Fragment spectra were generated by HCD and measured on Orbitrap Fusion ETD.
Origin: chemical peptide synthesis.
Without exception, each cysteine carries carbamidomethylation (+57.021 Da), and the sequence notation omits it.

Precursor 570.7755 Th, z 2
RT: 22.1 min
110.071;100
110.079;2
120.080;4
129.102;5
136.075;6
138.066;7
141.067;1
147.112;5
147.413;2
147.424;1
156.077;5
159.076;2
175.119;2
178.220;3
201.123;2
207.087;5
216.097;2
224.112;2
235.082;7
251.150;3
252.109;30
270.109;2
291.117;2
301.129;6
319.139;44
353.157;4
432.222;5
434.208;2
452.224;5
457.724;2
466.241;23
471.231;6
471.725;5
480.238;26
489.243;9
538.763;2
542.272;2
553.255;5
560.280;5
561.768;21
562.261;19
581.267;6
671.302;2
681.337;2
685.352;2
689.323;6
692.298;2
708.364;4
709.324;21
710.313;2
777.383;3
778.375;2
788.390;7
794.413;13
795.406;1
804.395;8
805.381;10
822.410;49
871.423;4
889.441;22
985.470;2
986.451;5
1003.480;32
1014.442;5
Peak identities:
m/z 319.139: y2
m/z 432.222: y3
m/z 560.280: y4
m/z 689.323: y5
m/z 788.390: y6
m/z 889.441: y7
m/z 1003.480: y8
m/z 252.109: b2
m/z 353.157: b3
m/z 452.224: b4
m/z 581.267: b5
m/z 709.324: b6
m/z 822.410: b7
m/z 480.238: b8 2+
m/z 301.129: y2-H2O
m/z 542.272: y4-H2O
m/z 871.423: y7-H2O
m/z 985.470: y8-H2O
m/z 986.451: y8-NH3
m/z 235.082: b2-NH3
m/z 434.208: b4-H2O
m/z 692.298: b6-NH3
m/z 804.395: b7-H2O
m/z 805.381: b7-NH3
m/z 471.231: b8-H2O 2+
m/z 471.725: b8-NH3 2+
m/z 224.112: a2
m/z 681.337: a6
m/z 794.413: a7
m/z 561.768: precursor-H2O 2+
m/z 562.261: precursor-NH3 2+
m/z 201.123: internal-TV
m/z 216.097: internal-NT
m/z 251.150: internal-LH
m/z 110.071: immonium H
m/z 136.075: immonium Y
m/z 795.406: a7 13C
Possible peptides:
1. HNTVEQLHY, probability 0.99
Modifications: none | Error: +0.4 ppm | Intensity explained: 82% | Bond coverage: 8 of 8 | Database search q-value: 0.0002 | Cleavage: one end was not made by the enzyme | Stretches of unproven order: none